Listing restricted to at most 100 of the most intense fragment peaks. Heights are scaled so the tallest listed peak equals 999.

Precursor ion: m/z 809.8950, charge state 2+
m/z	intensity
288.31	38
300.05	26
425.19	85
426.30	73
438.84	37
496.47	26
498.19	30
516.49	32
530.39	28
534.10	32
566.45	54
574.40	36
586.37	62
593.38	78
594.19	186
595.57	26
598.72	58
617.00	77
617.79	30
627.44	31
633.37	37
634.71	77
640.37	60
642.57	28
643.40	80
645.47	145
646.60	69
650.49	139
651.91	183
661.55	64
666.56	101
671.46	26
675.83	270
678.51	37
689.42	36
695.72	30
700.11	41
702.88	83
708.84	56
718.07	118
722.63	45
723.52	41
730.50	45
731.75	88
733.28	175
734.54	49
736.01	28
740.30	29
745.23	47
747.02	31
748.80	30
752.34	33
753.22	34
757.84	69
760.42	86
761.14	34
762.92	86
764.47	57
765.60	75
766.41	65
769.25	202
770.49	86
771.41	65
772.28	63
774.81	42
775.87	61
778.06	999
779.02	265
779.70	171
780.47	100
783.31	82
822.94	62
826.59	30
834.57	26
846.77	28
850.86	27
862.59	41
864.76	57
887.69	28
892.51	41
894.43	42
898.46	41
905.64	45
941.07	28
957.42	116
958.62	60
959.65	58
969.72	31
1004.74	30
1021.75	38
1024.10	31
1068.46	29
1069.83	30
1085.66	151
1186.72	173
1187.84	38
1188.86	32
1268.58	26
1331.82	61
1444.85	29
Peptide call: VGLYTQC[Carbamidomethyl]M[Oxidation]GPAHLR 0.99
Cleavages seen: 9 of 13 | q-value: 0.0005 | Species: Gallus gallus | Precursor neutral mass: 1617.775 Da | Order not shown by the fragments: G2-Y4, C7-M8, L13-R14
Peak annotations: y(2) at 288.31, y(3) at 425.19, y(4) at 496.47, y(5) at 593.38, y(6) at 650.49, y(8) at 957.42, y(9) at 1085.66, y(10) at 1186.72, y(10)++ at 594.19, y(13)++ at 760.42, y(6)-NH3 at 633.37, b(5)-H2O at 516.49, b(6)-NH3 at 645.47, b(12)++ or y(11)-H2O++ at 666.56, b(6)-NH3 iso1 at 646.60, y(8) iso1 at 958.62, y(10) iso1 at 1187.84

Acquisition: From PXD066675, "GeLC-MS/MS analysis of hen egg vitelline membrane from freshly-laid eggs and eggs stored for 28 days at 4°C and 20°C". Material from Gallus gallus was analysed. The study asks how the proteome of the hen egg vitelline membrane changes during 28 days of egg storage at 4 °C and at 20 °C. Membranes from freshly laid eggs and from stored eggs were pooled (six pools of four eggs per condition) and analysed by label-free GeLC-MS/MS in technical triplicate. The digesting enzyme was trypsin. These spectra were measured on LTQ Orbitrap Velos. Fragment tolerance: 0.5 m/z.